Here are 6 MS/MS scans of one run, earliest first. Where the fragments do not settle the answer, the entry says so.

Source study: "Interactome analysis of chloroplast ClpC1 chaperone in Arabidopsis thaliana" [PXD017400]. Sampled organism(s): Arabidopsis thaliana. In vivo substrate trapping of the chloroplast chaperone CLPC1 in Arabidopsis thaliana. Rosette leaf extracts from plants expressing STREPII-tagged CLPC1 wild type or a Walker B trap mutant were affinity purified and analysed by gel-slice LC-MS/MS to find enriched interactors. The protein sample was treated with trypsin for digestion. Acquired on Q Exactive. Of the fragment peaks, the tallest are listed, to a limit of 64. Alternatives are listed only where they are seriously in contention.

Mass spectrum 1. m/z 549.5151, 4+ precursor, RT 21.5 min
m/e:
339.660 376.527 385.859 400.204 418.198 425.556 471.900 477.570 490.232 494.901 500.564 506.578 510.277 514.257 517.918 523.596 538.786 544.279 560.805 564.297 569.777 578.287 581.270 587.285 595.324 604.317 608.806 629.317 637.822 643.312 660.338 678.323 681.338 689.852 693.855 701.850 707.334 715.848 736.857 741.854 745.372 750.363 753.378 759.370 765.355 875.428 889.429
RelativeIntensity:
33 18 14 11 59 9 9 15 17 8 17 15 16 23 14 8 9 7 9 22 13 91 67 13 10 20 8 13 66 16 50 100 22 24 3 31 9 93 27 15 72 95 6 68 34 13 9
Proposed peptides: {"VDRTDRHFQFQSPYEGGR": "90%"}
Modifications: none
Order not shown by the fragments: V1-D5, R6-F8, F10-Q11, E15-R18
Marked peaks: y6++ 339.660, b9+++ 385.859, y4+ 418.198, b11+++ 477.570, b12+++ 506.578, b8++ 514.257, b9-NH3++ 569.777, b9++ 578.287, y5+ 581.270, b5+ 587.285, b10-NH3++ 643.312, y6+ 678.323, b11-NH3++ 707.334, b11++ 715.848, b12-H2O++ 750.363, b12++ 759.370, y7+ 765.355, b14++ 889.429

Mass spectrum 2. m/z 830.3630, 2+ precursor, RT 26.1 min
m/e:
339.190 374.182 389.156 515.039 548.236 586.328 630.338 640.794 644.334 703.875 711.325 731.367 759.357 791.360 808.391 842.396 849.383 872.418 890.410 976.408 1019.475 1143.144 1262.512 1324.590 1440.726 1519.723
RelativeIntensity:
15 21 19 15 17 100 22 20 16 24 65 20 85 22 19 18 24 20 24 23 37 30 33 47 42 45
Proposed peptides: not identified

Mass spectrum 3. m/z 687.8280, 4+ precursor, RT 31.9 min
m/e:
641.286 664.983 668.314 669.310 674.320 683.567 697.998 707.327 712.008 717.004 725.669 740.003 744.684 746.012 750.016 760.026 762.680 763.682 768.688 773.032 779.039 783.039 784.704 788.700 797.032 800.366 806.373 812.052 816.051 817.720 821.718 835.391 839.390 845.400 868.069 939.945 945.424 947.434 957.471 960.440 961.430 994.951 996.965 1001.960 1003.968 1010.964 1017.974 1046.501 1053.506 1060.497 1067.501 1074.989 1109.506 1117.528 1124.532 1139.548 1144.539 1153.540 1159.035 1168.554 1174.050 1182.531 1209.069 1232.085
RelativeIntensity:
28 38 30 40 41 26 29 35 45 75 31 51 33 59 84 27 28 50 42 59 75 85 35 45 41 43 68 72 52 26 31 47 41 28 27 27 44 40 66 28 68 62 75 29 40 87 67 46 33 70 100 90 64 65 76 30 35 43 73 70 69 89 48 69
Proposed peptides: no reliable match

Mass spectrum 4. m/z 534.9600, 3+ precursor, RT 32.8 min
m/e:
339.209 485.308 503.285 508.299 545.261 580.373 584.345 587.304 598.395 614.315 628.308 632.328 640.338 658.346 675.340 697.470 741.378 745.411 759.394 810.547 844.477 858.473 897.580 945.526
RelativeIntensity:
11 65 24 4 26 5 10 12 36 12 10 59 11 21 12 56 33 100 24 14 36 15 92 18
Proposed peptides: {"ATKDEITVLENELK": "90%"}
Modifications: none
Order not shown by the fragments: A1-E5, N11-K14
Marked peaks: y4+ 503.285, b5+ 545.261, y5-H2O+ 614.315, y5+ 632.328, b6-H2O+ 640.338, b6+ 658.346, b7-H2O+ 741.378, y6+ 745.411, b7+ 759.394, y7+ 844.477, b8+ 858.473, y8+ 945.526

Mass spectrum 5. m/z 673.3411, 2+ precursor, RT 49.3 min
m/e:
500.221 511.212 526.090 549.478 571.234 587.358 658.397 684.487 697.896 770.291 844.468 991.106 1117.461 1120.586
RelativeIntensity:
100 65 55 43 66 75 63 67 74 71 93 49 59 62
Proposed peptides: {"[Acetyl]-SWWWAGAIGAAK": "80%"}
Marked peaks: y7+ 587.358, y8+ 658.397, y9+ 844.468

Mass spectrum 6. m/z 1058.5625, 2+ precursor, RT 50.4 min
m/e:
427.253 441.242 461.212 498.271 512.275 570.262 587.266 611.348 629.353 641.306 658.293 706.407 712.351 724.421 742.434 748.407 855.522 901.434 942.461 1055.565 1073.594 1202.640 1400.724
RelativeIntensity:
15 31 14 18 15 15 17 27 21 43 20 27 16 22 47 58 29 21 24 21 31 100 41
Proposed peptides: no peptide assigned